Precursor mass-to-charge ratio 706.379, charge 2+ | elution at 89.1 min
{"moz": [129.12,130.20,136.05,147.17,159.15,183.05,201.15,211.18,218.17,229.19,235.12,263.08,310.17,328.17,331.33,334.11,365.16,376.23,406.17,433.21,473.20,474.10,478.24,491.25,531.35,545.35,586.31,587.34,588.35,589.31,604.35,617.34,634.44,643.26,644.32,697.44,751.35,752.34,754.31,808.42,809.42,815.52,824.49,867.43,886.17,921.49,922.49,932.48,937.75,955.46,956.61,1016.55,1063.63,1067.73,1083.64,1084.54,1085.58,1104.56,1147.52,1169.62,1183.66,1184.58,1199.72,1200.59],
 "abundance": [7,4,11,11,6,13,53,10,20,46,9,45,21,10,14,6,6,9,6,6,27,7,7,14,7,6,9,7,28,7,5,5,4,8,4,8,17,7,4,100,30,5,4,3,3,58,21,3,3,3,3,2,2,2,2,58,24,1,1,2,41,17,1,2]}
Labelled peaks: 147.17 y1 | 218.17 y2 | 331.33 y3 | 531.35 y5 | 588.35 y6 | 751.35 y7 | 376.23 y7++ | 808.42 y8 | 921.49 y9 | 1084.54 y10 | 1183.66 y11 | 229.19 b2 | 328.17 b3 | 491.25 b4 | 604.35 b5 | 824.49 b7 | 129.12 y1-H2O | 211.18 b2-H2O | 310.17 b3-H2O | 473.20 b4-H2O | 586.31 b5-H2O | 643.26 b6-H2O | 201.15 a2 | 697.44 precursor-H2O++ | 136.05 imm. Y | 474.10 b4-H2O iso1 | 589.31 y6 iso1 | 752.34 y7 iso1 | 809.42 y8 iso1 | 922.49 y9 iso1 | 1085.58 y10 iso1 | 1184.58 y11 iso1
Proposed peptides:
1. EVVM(+31.99)LGYGSLIAK 0.90
Modifications: dioxidation on M4 | Elemental formula: C63H106N14O20S | Explained intensity: 80% | Cleavages seen: 10 of 12 | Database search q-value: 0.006 | Precursor neutral mass: 1410.743 Da

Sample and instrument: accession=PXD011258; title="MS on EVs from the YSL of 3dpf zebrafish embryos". Species: Danio rerio. Sample details: material: extracellular vesicles. The digest was prepared with trypsin. Fragmentation: HCD; instrument: LTQ Orbitrap. The fragment scans are low resolution (about ±0.5 m/z).